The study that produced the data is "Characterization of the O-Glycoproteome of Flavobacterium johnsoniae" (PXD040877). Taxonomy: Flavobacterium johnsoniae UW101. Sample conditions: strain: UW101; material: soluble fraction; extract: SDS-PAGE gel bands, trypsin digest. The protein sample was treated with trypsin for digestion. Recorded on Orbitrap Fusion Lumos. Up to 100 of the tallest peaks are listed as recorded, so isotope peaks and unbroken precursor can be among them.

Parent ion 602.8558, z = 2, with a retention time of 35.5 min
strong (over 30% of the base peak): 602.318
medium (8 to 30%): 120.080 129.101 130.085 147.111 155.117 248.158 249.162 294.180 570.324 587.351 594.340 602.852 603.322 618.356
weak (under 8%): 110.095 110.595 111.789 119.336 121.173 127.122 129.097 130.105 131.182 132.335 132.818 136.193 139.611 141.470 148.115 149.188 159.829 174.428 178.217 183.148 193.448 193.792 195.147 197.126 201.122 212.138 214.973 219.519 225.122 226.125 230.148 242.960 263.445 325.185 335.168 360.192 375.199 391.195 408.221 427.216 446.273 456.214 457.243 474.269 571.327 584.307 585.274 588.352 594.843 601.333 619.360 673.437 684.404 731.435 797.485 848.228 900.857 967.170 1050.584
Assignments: [(147.111, "y1"), (294.180, "y2"), (408.221, "y3"), (618.356, "y5"), (731.435, "y6"), (1050.584, "y9"), (155.117, "b1"), (212.138, "b2"), (375.199, "b3"), (474.269, "b4"), (587.351, "b5"), (684.404, "b6"), (797.485, "b7"), (129.101, "y1-H2O"), (130.085, "y1-NH3"), (391.195, "y3-NH3"), (457.243, "b4-NH3"), (570.324, "b5-NH3"), (127.122, "a1"), (446.273, "a4"), (594.340, "precursor-NH3²⁺"), (602.852, "precursor²⁺"), (325.185, "int(PIN)"), (120.080, "immonium F"), (130.105, "y1-H2O iso1"), (148.115, "y1 iso1"), (571.327, "b5-NH3 iso1"), (588.352, "b5 iso1"), (594.843, "precursor-NH3²⁺ iso1"), (619.360, "y5 iso1")]
Proposed peptide: [Delta:H(2)C(2)]-KGYVLPINFK (confidence 90%)
Mods: an acetaldehyde adduct on the N-terminus; Precursor error: -3.8 ppm; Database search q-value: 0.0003; Organism: Flavobacterium johnsoniae; Residues the ladder does not order: none